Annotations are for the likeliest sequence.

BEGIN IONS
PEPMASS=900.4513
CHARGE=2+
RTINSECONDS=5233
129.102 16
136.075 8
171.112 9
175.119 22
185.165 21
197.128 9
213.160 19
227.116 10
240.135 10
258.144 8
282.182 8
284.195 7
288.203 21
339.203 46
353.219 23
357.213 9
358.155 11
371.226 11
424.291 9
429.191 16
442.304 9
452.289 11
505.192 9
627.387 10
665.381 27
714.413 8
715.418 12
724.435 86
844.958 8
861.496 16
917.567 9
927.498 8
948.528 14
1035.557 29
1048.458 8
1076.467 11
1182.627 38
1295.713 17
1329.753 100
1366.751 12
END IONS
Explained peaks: 175.12 is y_1 | 288.20 is y_2 | 627.39 is y_5 | 724.44 is y_6 | 861.50 is y_7 | 948.53 is y_8 | 1035.56 is y_9 | 1182.63 is y_10 | 1295.71 is y_11 | 1366.75 is y_12 | 505.19 is b_6 | 1076.47 is b_11
Interpretation: GGGMMALFSSHPPLELR
Conf.: high
Chemical formula: C79H126N22O22S2; Calculated mass: 1798.8858 Da; Precursor error: +1.2 ppm; From protein: Protease HtpX homolog (htpX, Q1DEU3); Position in protein: 278-294; Species: Myxococcus xanthus; Residues the ladder does not order: G1-M5, P13-E15

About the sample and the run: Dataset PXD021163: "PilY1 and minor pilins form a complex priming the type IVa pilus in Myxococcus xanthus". The sample analysed here came from Myxococcus xanthus DK 1622. Experimental condition: strain: DK1622 derivative. The digestion used trypsin. MS instrument: Q Exactive.